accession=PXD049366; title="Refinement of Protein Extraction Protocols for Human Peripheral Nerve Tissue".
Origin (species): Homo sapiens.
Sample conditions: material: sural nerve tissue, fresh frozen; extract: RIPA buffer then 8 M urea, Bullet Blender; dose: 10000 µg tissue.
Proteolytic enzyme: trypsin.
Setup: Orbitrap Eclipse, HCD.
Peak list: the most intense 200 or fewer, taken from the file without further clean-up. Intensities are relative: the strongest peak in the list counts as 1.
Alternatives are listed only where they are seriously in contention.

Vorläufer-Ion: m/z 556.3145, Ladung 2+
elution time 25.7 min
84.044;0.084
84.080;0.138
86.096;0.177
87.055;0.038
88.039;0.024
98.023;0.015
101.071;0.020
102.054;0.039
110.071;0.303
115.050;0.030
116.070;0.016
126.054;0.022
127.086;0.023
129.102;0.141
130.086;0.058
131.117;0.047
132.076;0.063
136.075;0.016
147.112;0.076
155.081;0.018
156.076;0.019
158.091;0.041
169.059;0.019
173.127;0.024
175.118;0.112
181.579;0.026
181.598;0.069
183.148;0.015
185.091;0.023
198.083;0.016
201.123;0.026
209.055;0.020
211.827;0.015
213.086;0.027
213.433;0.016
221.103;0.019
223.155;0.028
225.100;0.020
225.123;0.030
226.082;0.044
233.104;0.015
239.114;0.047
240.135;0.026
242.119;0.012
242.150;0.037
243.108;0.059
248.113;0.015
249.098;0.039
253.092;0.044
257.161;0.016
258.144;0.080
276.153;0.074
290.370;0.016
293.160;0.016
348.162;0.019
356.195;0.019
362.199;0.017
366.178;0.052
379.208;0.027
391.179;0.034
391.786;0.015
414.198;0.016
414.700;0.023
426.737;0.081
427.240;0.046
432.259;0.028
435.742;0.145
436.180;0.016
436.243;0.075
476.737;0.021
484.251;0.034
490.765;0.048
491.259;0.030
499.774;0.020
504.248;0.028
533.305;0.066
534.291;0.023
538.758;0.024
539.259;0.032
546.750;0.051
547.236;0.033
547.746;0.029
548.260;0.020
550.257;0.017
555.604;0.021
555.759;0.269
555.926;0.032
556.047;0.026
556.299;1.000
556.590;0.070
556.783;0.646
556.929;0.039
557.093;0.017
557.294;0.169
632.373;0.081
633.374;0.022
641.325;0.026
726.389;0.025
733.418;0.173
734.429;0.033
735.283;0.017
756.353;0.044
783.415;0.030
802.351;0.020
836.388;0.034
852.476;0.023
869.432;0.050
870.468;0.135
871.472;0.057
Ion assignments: {"175.118": "y1+ +R", "432.259": "y4+ +ASV", "533.305": "y5+ +T", "632.373": "y6+ +V", "733.418": "y7+ +T", "870.468": "y8+ +H", "435.742": "y8++", "499.774": "y9++ +Q", "242.150": "b2+ +IQ", "379.208": "b3+ +H", "158.091": "y1-NH3+", "257.161": "y2-NH3+", "852.476": "y8-H2O+", "426.737": "y8-H2O++", "490.765": "y9-H2O++", "491.259": "y9-NH3++", "225.123": "b2-NH3+", "240.135": "internal ASV-H2O", "258.144": "internal ASV", "84.044": "imm. Q-NH3", "86.096": "imm. L/I", "101.071": "imm. Q", "110.071": "imm. H", "427.240": "y8-H2O++ isotope", "436.243": "y8++ isotope", "633.374": "y6+ isotope", "871.472": "y8+ isotope"}
ID: IQHTVTASVR [0.99]
Modifications: none; Formula: C47H82N16O15; Theoretical neutral mass: 1110.6146 Da; Intensity explained: 30%; Species: Homo sapiens; Order taken from the database: A7-V9